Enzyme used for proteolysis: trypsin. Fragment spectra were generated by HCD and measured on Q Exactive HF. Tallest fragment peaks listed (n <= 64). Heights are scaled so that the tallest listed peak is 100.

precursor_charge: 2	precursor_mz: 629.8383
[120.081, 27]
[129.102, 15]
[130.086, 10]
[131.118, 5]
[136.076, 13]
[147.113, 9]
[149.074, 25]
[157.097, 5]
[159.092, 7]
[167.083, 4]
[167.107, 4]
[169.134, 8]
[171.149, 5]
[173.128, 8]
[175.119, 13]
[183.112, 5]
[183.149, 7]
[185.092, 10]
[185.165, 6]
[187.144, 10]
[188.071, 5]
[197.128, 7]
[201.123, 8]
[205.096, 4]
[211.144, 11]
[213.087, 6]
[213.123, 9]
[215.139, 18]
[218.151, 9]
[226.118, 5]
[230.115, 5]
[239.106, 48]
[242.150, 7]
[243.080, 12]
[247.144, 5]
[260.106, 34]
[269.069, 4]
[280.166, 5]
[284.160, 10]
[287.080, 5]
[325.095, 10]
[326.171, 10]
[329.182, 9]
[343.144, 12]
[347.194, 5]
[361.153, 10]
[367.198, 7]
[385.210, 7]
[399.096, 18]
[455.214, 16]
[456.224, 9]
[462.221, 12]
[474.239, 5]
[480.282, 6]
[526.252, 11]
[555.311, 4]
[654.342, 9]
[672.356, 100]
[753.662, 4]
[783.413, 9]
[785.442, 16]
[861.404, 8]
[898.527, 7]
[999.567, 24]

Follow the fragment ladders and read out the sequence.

The uncharged mass of the precursor at m/z 629.8383 (2+) is 1257.662 Da.

y series, C-terminal end first, starting from the mass of water plus a proton (19.018):
y1 147.113: +128.095 = K
y2 218.151: +71.038 = A
y3 347.194: +129.043 = E
y4 462.221: +115.027 = D
y6 672.356: +210.135 = a gap consistent with L/I + P
y7 785.442: +113.086 = L/I
y8 898.527: +113.085 = L/I
y9 999.567: +101.040 = T
MH+ - last y ion: 259.10 = a gap consistent with C(+57.02) + V, or M + Q

b ions, from the N-terminus, starting at a proton (1.007):
b2 260.106: +259.099 = a gap consistent with C(+57.02) + V, or M + Q
b3 361.153: +101.047 = T
b4 474.239: +113.086 = L/I

These singly charged ions give only part of the sequence: (259.099 Da)TLL(210.135 Da)DEAK. L = Leu or Ile.

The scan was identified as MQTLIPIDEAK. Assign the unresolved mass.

Gap 259.099 -> MQ (259.099)
Gap 210.135 -> PI (210.137)
Calculated mass 1257.664 Da; observed 1257.662 Da.

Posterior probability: 99%
Interpreted peaks: 147.113 y1; 218.151 y2; 347.194 y3; 462.221 y4; 672.356 y6; 785.442 y7; 898.527 y8; 999.567 y9; 260.106 b2; 361.153 b3; 474.239 b4; 129.102 y1-H2O; 130.086 y1-NH3; 201.123 y2-NH3; 329.182 y3-H2O; 654.342 y6-H2O; 555.311 y10-H2O^2; 243.080 b2-NH3; 343.144 b3-H2O; 456.224 b4-H2O; 183.149 internal IP-CO; 187.144 internal TL-CO; 197.128 internal TL-H2O; 211.144 internal IP; 215.139 internal TL; 230.115 internal QT; 326.171 internal PID; 455.214 internal PIDE; 526.252 internal PIDEA